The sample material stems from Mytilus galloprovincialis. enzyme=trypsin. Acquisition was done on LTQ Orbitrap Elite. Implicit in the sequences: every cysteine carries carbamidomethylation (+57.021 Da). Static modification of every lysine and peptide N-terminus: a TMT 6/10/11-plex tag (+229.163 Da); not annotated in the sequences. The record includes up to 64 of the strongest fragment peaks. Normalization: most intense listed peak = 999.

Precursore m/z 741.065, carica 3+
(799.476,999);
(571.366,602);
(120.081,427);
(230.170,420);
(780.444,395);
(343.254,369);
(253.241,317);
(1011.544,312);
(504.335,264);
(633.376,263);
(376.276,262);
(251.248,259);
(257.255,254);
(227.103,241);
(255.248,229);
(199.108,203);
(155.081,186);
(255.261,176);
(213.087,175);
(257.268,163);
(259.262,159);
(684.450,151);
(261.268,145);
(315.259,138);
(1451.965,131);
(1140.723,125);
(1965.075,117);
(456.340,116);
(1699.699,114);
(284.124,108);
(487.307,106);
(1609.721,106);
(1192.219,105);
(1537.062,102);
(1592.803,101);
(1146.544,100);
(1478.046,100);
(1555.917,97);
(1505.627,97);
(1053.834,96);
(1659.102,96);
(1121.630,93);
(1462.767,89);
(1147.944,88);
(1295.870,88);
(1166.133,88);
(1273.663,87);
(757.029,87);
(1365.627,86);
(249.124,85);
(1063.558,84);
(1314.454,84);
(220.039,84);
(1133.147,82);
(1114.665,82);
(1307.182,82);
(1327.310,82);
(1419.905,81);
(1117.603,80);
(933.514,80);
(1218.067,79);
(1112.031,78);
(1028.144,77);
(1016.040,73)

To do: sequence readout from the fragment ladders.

A neutral mass of 2220.173 Da follows from the precursor at m/z 741.065 with charge 3+.

Starting from water plus a proton (19.018), the y series reads from the C-terminus:
y1 376.276: +357.258 = K(+229.16)
y2 504.335: +128.059 = Q
y3 633.376: +129.041 = E
y4 780.444: +147.068 = F
y? 1063.558: +283.114 = maybe P + W; order not shown
Subtracting the last y ion from MH+: 1157.62 = an unresolved gap

From the N-terminus, the b series, with one proton (1.007) as its origin:
b1 343.254: +342.247 = L/I with the terminal +229.16
b2 456.340: +113.086 = L/I
b3 571.366: +115.026 = D
b4 684.450: +113.084 = L/I
b5 799.476: +115.026 = D

From b 799.476, y 1063.558 and the neutral mass: 359.15 = an unresolved gap

So far the sequence reads LLDLD[359.15 Da][283.114 Da]FEQK, with masses in place of the unread parts. Read L as L or I.

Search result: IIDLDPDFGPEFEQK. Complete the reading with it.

359.15 = PDF (calculated 359.148)
283.114 = GPE (calculated 283.117)
Calculated mass 2220.172 Da; observed 2220.173 Da.

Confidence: 99%
Annotated peaks: 799.48 is b5 | 571.37 is b3 | 120.08 is F immonium | 230.17 is tag ion | 780.44 is y4 | 343.25 is b1 | 504.34 is y2 | 633.38 is y3 | 376.28 is y1 | 227.10 is int PE | 199.11 is int PE-CO | 155.08 is int GP | 213.09 is int DP | 684.45 is b4 | 315.26 is a1 | 456.34 is b2 | 284.12 is int GPE | 487.31 is y2-NH3 | 1063.56 is y7